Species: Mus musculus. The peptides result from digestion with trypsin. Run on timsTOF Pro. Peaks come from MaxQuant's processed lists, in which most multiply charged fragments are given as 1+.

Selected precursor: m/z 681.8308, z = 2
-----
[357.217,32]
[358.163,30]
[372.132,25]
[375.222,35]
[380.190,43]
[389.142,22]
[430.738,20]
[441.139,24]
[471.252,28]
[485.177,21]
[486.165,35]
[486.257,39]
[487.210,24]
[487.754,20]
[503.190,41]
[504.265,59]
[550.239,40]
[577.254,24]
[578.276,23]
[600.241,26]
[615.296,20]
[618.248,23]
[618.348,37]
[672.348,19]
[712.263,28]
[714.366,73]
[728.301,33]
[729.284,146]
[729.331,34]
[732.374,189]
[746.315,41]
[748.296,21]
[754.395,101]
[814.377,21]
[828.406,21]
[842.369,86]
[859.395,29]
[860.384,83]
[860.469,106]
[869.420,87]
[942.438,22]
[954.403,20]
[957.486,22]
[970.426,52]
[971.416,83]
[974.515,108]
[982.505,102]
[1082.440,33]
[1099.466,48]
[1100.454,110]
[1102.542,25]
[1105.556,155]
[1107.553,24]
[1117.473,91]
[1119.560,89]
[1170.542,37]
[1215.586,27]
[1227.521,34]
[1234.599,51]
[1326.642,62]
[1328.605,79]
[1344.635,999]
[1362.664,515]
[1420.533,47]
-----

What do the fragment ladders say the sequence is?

Neutral mass 1361.647 Da (precursor m/z 681.8308, 2+).

y-ion series, C-terminus onward, starting at 19.018 (water plus a proton):
y? 375.222: +356.204 = an unresolved gap
y? 504.265: +129.043 = E
y? 732.374: +228.109 = a gap that could be D + L/I, or E + V, or M + P
y? 860.469: +128.095 = K
y? 974.515: +114.046 = N
y? 1105.556: +131.041 = M
y? 1234.599: +129.043 = E
Difference between MH+ and the last y ion: 128.06 = Q

b ladder from the N-terminus, baseline proton = 1.007:
b? 389.142: +388.135 = an unresolved gap
b? 503.190: +114.048 = N
b? 746.315: +243.125 = a gap that could be D + K, or R + S
b? 859.395: +113.080 = L/I
b? 1117.473: +258.078 = perhaps E + E
Going from the last b ion to the whole peptide (MH+ minus water): 227.17 = a gap that could be K + V

Given the precursor mass, the b ion at 746.315 and the y ion at 732.374 break bonds that are 115.03 apart: D
Given the precursor mass, the b ion at 1117.473 and the y ion at 375.222 break bonds that are 129.03 apart: E

Partial sequence: QEMNKDLEE(227.17 Da). I and L are not distinguished.

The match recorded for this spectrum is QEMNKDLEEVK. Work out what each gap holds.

VK weighs 227.163, for the gap of 227.17.
Total: 1361.650 Da calculated, 1361.647 Da from the precursor.

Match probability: 99%
Fragment ions:
m/z 732.374: y6
m/z 1105.556: y9
m/z 729.284: b6-NH3
m/z 1100.454: b9-NH3
m/z 974.515: y8
m/z 860.469: y7
m/z 1117.473: b9
m/z 842.369: b7-NH3
m/z 971.416: b8-NH3
m/z 714.366: y6-H2O
m/z 504.265: y4
m/z 970.426: b8-H2O
m/z 1234.599: y10
m/z 1099.466: b9-H2O
m/z 503.190: b4
m/z 746.315: b6
m/z 550.239: b9-H2O²⁺
m/z 486.257: y4-H2O
m/z 375.222: y3
m/z 486.165: b4-NH3
m/z 728.301: b6-H2O
m/z 357.217: y3-H2O
m/z 859.395: b7
m/z 471.252: int NKDL
m/z 389.142: b3
m/z 957.486: y8-NH3
m/z 485.177: b4-H2O
m/z 430.738: y7²⁺
m/z 487.754: y8²⁺